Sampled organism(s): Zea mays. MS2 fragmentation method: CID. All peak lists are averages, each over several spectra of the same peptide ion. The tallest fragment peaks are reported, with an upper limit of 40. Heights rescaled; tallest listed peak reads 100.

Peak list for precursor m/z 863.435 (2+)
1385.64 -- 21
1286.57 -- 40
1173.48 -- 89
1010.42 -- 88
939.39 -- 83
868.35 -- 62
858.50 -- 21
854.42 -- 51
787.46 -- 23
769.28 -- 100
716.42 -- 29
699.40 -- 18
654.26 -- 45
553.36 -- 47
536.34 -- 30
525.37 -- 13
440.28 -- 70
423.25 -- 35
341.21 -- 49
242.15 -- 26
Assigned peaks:
654.26: y5+
769.28: y6+ +N(+0.98)
868.35: y7+ +V
939.39: y8+ +A
1010.42: y9+ +A
1173.48: y10+ +Y
1286.57: y11+ +I
1385.64: y12+ +V
242.15: b2+ +QI
341.21: b3+ +V
440.28: b4+ +V
553.36: b5+ +I
716.42: b6+ +Y
787.46: b7+ +A
858.50: b8+ +A
423.25: b4-NH3+
536.34: b5-NH3+
699.40: b6-NH3+
525.37: a5+
854.42: precursor-H2O++
Suggested sequence: QIVVIYAAVN(+0.98)GFC(+57.02)DR
Match probability: 0.99
Modifications: deamidation on N10 and carbamidomethylation on C13 | Calculated monoisotopic mass: 1724.8556 Da | Matched intensity: 100% | Bonds covered: 9 of 14 | From protein: ATP synthase subunit alpha, mitochondrial (ATPA, P05494) | Location: 444-458 | Species: Zea mays | Residues whose order the peaks leave open: Q1-I2, G11-R15